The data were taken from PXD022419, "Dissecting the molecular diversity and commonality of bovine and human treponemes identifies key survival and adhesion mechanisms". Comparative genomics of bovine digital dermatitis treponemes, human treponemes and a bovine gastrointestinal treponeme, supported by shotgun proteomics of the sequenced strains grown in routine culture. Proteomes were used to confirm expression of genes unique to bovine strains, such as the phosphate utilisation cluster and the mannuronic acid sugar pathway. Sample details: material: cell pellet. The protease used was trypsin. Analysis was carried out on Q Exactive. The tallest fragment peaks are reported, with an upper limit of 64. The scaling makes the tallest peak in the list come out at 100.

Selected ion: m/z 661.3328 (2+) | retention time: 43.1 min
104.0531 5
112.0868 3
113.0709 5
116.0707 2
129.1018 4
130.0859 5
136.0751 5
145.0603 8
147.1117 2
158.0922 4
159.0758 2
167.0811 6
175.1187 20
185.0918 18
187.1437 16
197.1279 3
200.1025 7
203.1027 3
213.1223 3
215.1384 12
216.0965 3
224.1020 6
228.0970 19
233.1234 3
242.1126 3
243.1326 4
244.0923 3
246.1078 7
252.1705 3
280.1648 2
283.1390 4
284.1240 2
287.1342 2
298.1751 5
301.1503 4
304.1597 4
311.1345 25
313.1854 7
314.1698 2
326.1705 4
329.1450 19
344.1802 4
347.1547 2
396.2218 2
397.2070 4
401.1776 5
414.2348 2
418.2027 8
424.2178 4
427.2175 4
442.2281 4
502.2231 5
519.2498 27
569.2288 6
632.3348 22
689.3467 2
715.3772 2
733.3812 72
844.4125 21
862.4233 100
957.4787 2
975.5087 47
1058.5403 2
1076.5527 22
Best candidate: SGTTLETLTNER (99%)
Chemical formula: C53H92N16O23; Precursor error: -0.8 ppm; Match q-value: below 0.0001; From protein: Glucose-6-phosphate isomerase (pgi, A0AA87TEM5); Residues: 211-222; Order not fixed by the main ion series: S1-G2
Labelled peaks:
m/z 112.09: imm. R-NH3
m/z 145.06: b2
m/z 158.09: y1-NH3
m/z 159.08: internal GT
m/z 175.12: y1
m/z 185.09: internal TT-H2O
m/z 187.14: internal TL-CO
m/z 197.13: internal TL-H2O
m/z 203.10: internal TT
m/z 215.14: internal TL
m/z 216.10: internal TN
m/z 228.10: b3-H2O
m/z 243.13: internal LE
m/z 244.09: internal NE
m/z 246.11: b3
m/z 287.13: y2-NH3
m/z 304.16: y2
m/z 326.17: internal TLE-H2O
m/z 329.15: b4-H2O
m/z 344.18: internal TLE
m/z 347.15: b4
m/z 401.18: y3-NH3
m/z 418.20: y3
m/z 442.23: b5-H2O
m/z 502.22: y4-NH3
m/z 519.25: y4
m/z 632.33: y5
m/z 715.38: y6-H2O
m/z 733.38: y6
m/z 844.41: y7-H2O
m/z 862.42: y7
m/z 975.51: y8
m/z 1058.54: y9-H2O
m/z 1076.55: y9